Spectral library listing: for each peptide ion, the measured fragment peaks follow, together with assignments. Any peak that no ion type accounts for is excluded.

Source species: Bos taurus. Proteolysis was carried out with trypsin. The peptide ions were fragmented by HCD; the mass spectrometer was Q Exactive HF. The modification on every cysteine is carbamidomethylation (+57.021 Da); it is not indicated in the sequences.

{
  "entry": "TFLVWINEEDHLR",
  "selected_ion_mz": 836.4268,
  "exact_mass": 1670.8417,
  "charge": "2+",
  "peakList": {"221.128": [38.8, "a2"], "249.123": [85.0, "b2"], "362.206": [88.1, "b3"], "425.261": [22.8, "y3"], "461.276": [17.0, "b4"], "606.293": [14.7, "y9++"], "655.826": [16.4, "y10++"], "912.418": [58.8, "y7"], "1025.504": [60.8, "y8"], "1211.582": [100.0, "y9"], "1230.560": [14.0, "b10-NH3"], "1310.640": [23.9, "y10"]}
}
Confidence in the match: almost certain

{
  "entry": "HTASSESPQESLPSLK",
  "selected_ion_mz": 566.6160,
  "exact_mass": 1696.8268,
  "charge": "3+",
  "peakList": {"147.112": [36.6, "y1"], "185.092": [13.3, "int. SP"], "226.118": [64.8, "int. PQ"], "239.114": [28.2, "b2"], "355.162": [21.5, "int. PQE"], "444.281": [97.5, "y4"], "491.268": [34.8, "y9-NH3++"], "499.778": [100.0, "y9++"], "557.366": [13.4, "y5"], "595.244": [21.6, "b6-H2O"], "613.253": [31.3, "b6"], "644.399": [48.8, "y6"], "672.293": [13.8, "a7"], "682.279": [70.2, "b7-H2O"], "700.286": [91.8, "b7"], "755.422": [15.0, "y7-H2O"], "773.441": [78.1, "y7"], "884.474": [26.7, "y8-NH3"], "998.546": [15.3, "y9"]}
}
Confidence in the match: almost certain

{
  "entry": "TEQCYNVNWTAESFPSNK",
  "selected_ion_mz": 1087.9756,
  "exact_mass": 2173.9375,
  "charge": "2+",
  "peakList": {"147.112": [17.2, "y1"], "359.156": [17.8, "b3"], "445.239": [100.0, "y4"], "592.307": [24.1, "y5"], "679.342": [23.3, "y6"], "808.380": [31.4, "y7"], "879.410": [15.7, "y8"], "895.361": [17.3, "b7"], "980.467": [38.9, "y9"], "1166.539": [33.0, "y10"], "1280.583": [48.8, "y11"], "1493.695": [35.0, "y13"], "1656.765": [17.6, "y14"]}
}
Confidence in the match: almost certain